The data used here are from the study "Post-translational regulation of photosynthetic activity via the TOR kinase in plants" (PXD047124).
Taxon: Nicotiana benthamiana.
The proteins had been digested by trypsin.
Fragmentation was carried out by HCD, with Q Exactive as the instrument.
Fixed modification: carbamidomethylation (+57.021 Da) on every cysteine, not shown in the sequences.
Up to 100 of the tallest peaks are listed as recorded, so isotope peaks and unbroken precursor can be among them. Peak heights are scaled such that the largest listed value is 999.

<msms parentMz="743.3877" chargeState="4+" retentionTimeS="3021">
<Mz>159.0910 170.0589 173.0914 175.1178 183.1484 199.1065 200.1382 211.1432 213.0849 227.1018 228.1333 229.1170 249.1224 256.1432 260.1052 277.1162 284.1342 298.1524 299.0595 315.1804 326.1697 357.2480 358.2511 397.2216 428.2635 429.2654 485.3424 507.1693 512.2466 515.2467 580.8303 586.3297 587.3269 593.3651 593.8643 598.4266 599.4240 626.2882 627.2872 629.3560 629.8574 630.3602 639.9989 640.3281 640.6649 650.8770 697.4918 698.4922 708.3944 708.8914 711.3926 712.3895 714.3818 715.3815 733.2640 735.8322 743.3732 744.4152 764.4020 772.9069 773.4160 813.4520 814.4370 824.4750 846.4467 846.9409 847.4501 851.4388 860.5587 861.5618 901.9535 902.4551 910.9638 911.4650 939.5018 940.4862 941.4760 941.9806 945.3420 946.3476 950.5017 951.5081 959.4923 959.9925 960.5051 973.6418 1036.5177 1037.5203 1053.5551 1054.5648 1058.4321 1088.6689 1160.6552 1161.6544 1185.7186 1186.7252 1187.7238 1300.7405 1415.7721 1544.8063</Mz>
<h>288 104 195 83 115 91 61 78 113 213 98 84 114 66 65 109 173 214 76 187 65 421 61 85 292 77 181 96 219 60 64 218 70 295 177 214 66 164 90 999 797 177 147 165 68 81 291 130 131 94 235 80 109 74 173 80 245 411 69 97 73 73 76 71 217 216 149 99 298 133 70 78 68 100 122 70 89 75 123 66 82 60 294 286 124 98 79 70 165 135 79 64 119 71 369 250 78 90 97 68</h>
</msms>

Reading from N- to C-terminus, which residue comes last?
K (lysine).

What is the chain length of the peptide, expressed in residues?
It contains 24 residues.

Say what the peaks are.
357.2480 = y(3), 485.3424 = y(4), 598.4266 = y(5), 697.4918 = y(6), 860.5587 = y(7), 973.6418 = y(8), 1088.6689 = y(9), 1185.7186 = y(10), 593.3651 = y(10)^2, 1300.7405 = y(11), 650.8770 = y(11)^2, 1415.7721 = y(12), 708.3944 = y(12)^2, 1544.8063 = y(13), 772.9069 = y(13)^2, 846.4467 = y(14)^2, 910.9638 = y(15)^2, 959.4923 = y(16)^2, 639.9989 = y(16)^3, 315.1804 = b(2), 428.2635 = b(3), 711.3926 = b(5), 824.4750 = b(6), 939.5018 = b(7), 1053.5551 = b(8), 764.4020 = y(13)-17^2, 901.9535 = y(15)-18^2, 298.1524 = b(2)-17, 1036.5177 = b(8)-17, 183.1484 = int. IP-28, 199.1065 = int. PE-28, 211.1432 = int. IP, 213.0849 = int. DP, 227.1018 = int. PE, 229.1170 = int. ID, 249.1224 = int. EF-28, 277.1162 = int. EF, 326.1697 = int. PDL, 397.2216 = int. IPW, 507.1693 = int. FEDD, 512.2466 = int. PWID, 626.2882 = int. PWIDN, 733.2640 = int. PEFEDD, 159.0910 = W immonium, 358.2511 = y(3)+i, 429.2654 = b(3)+i, 593.8643 = y(10)^2+i, 627.2872 = int. PWIDN+i, 640.3281 = y(16)^3+i, 640.6649 = y(16)^3+2i, 698.4922 = y(6)+i, 708.8914 = y(12)^2+i, 712.3895 = b(5)+i, 846.9409 = y(14)^2+i, 847.4501 = y(14)^2+2i, 861.5618 = y(7)+i, 902.4551 = y(15)-18^2+i, 911.4650 = y(15)^2+i, 959.9925 = y(16)^2+i, 1037.5203 = b(8)-17+i, 1054.5648 = b(8)+i, 1186.7252 = y(10)+i, 1187.7238 = y(10)+2i

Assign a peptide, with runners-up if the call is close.
WKIPWIDNPEFEDDPDLYVLKPIK, very high, 99%

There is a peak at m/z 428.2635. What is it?
m/z 428.2635: b(3), the first 3 residues (WKI), charge 1+.

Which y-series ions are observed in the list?
y3, y4, y5, y6, y7, y8, y9, y10, y11, y12, y13, y14, y15 and y16.

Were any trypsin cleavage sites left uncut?
It contains 1, located after K2.